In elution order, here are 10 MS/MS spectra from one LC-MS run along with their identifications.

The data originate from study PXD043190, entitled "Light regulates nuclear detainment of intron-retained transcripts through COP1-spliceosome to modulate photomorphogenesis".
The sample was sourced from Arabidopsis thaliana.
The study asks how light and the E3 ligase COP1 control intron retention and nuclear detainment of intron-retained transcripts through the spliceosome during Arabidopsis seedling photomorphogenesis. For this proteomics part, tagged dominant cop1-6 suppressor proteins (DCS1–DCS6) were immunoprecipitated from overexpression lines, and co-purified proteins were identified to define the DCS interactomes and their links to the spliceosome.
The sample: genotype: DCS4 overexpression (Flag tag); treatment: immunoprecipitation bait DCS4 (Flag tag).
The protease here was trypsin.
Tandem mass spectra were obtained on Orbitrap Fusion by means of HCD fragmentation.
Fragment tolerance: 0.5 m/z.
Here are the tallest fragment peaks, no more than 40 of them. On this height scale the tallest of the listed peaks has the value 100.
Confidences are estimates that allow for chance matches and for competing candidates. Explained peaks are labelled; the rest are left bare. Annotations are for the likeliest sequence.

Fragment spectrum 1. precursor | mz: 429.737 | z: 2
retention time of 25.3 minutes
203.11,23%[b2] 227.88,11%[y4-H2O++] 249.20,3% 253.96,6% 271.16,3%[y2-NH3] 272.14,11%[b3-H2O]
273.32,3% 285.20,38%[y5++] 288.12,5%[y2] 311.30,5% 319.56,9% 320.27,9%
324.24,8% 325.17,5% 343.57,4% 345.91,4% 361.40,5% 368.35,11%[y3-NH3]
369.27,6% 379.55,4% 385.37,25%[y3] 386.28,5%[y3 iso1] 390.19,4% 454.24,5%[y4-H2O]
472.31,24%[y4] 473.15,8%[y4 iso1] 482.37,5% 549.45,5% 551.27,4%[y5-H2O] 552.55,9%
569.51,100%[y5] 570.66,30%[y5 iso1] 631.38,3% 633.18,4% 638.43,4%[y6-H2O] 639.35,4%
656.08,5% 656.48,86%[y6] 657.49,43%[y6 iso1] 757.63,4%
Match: TTSPSPLR - confident, 99%

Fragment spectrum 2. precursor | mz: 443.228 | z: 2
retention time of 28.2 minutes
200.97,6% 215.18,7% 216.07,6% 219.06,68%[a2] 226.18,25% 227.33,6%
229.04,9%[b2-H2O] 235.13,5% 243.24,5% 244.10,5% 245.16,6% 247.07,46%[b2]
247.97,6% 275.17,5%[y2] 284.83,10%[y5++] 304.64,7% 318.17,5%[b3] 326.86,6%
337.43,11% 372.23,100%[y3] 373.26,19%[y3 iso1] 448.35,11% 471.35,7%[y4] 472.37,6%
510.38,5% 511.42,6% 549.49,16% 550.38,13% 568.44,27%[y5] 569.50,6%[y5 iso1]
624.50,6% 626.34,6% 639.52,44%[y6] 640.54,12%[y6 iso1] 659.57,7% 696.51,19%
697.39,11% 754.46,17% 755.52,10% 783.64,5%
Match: DMAPVPQK - probable, 95%

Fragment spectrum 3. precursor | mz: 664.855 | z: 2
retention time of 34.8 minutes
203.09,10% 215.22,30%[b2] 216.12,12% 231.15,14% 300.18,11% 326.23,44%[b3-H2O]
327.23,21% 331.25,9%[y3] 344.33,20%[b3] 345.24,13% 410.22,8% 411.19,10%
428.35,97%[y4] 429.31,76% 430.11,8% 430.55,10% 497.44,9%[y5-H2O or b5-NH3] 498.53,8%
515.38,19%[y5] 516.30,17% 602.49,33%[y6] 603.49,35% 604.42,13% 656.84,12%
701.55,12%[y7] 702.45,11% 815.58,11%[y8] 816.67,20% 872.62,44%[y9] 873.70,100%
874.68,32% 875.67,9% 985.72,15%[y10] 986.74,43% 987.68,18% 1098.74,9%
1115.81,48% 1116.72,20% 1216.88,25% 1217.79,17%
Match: ITELGNVSSPPSK - confident, 99%

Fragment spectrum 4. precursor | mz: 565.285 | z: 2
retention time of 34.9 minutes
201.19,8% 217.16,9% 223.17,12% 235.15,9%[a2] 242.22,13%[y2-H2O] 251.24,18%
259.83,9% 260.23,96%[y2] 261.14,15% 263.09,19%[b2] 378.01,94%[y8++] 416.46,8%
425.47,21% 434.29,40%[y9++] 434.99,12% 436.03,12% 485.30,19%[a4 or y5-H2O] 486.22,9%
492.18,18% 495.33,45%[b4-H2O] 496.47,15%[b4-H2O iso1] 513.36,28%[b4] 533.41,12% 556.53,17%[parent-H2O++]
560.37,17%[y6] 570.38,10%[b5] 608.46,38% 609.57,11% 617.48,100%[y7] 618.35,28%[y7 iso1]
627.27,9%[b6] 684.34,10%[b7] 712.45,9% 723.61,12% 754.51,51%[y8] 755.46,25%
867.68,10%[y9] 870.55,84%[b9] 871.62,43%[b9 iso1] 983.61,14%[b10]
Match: FDIHGGGADLK - confident, 99%

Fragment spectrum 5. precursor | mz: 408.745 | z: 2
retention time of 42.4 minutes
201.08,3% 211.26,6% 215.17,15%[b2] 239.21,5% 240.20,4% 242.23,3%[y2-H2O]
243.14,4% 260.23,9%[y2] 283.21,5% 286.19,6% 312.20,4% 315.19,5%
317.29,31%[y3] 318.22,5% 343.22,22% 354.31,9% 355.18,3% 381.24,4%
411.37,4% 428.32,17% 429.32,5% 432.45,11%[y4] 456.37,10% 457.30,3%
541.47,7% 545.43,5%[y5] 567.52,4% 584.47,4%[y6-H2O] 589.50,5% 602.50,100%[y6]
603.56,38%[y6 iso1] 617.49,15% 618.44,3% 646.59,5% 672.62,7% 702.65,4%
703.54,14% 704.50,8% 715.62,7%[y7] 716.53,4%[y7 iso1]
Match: TIGLDGLK - confident, 99%

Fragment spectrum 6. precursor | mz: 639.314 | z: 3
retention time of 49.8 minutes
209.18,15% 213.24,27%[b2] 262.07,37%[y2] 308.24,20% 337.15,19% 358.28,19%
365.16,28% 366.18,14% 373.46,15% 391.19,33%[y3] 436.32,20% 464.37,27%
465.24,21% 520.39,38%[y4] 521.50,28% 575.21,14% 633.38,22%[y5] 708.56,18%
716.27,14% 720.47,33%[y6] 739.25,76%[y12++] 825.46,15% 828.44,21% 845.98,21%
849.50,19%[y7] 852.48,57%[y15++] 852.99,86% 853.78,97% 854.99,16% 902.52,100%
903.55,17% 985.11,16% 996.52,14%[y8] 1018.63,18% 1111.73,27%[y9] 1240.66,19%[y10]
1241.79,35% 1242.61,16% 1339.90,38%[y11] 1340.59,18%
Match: IVGVAHVEDFESIEEDK - confident, 99%

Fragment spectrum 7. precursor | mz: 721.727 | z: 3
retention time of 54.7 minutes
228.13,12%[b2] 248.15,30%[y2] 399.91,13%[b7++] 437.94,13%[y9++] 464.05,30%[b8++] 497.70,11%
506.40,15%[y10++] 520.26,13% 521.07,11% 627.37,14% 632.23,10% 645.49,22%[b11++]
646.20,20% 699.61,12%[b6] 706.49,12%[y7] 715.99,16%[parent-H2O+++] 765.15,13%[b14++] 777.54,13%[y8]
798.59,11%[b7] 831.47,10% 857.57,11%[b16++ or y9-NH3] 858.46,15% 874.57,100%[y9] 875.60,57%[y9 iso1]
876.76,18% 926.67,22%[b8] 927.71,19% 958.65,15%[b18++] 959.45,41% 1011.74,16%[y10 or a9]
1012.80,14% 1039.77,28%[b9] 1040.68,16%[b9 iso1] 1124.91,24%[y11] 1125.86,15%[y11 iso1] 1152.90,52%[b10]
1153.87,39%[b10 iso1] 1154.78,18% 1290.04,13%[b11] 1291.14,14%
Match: ARPNFIVQLLHPAAANSDTK - confident, 99%

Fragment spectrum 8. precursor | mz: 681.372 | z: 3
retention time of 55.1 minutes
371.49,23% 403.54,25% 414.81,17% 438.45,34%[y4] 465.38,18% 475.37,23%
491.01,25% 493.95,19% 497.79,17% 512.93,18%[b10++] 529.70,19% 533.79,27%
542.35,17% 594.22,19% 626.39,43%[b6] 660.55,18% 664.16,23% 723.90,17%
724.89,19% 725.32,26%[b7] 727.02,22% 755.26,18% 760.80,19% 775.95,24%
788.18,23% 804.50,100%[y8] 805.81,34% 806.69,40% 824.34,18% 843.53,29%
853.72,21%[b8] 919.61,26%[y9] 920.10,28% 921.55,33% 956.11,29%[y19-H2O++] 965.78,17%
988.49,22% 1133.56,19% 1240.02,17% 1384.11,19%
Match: LGRDIAVQGNVDPGVLFGSK - probable, 90%

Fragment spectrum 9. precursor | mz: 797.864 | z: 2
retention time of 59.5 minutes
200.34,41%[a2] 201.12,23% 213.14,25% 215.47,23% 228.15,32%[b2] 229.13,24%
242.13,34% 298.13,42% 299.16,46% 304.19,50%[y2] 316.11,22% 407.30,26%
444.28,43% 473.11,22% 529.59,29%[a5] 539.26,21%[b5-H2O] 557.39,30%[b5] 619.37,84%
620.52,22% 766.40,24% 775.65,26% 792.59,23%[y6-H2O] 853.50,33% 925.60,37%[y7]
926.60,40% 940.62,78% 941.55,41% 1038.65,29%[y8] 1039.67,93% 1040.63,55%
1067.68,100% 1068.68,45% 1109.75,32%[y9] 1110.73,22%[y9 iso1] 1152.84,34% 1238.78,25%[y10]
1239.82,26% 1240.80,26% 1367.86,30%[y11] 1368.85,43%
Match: NIEEAIDEYVDER - confident, 99%

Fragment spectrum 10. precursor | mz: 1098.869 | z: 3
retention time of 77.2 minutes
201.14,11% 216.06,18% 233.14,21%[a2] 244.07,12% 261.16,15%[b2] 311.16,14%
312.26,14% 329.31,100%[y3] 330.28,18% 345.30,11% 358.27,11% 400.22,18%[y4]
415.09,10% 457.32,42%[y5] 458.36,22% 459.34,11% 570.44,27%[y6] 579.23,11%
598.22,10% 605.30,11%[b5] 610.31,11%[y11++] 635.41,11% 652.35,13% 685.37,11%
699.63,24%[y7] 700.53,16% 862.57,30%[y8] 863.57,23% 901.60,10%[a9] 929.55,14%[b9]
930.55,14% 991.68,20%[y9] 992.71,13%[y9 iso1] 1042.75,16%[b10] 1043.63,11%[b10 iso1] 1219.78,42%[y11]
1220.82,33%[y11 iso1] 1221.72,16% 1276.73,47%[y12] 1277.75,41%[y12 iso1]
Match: LFESQGGPIILSQIENEYGPMEYELGAPGR - probable, 90%